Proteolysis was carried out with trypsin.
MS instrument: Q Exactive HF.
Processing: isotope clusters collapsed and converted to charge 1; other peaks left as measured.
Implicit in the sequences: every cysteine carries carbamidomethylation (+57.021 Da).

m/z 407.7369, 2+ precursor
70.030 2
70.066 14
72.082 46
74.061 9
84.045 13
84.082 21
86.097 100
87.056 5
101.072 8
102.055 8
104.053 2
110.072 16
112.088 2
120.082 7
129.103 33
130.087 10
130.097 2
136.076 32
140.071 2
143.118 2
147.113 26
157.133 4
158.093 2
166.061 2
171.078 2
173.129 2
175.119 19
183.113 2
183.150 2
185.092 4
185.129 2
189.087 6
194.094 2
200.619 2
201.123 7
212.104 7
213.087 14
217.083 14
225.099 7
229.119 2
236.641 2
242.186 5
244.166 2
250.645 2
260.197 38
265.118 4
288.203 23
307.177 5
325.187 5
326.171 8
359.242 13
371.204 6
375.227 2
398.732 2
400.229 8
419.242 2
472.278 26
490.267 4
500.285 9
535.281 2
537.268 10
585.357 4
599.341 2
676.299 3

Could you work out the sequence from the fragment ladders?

Since the precursor at m/z 407.7369 has charge 2+, its neutral mass is 813.459 Da.

Stepping through the y ions from the C-terminus, beginning from water plus a proton (19.018):
y1 147.113: +128.095 = K
y2 260.197: +113.084 = L/I
y3 375.227: +115.030 = D
y4 472.278: +97.051 = P
y5 585.357: +113.079 = L/I
Difference between MH+ and the last y ion: 229.11 = maybe Q + T; order not shown

Partial sequence: <229.11>LPDLK. Mass does not tell L from I, so L stands for either.

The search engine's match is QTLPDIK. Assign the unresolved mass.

QT accounts for the 229.11 gap (calc. 229.106).
Its calculated mass is 813.460 Da, and the precursor gives 813.459.

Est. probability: 0.99
Fragment annotation: 70.066 P immonium | 74.061 T immonium | 84.045 Q-NH3 immonium | 84.082 K-NH3 immonium | 86.097 L/I immonium | 101.072 a1 | 129.103 y1-H2O | 130.087 y1-NH3 | 147.113 y1 | 201.123 int. DI-CO | 212.104 b2-H2O | 213.087 b2-NH3 | 229.119 int. DI | 236.641 y4^2+ | 242.186 y2-H2O | 260.197 y2 | 325.187 b3-H2O | 326.171 b3-NH3 | 375.227 y3 | 398.732 precursor-H2O^2+ | 472.278 y4 | 537.268 b5-H2O | 585.357 y5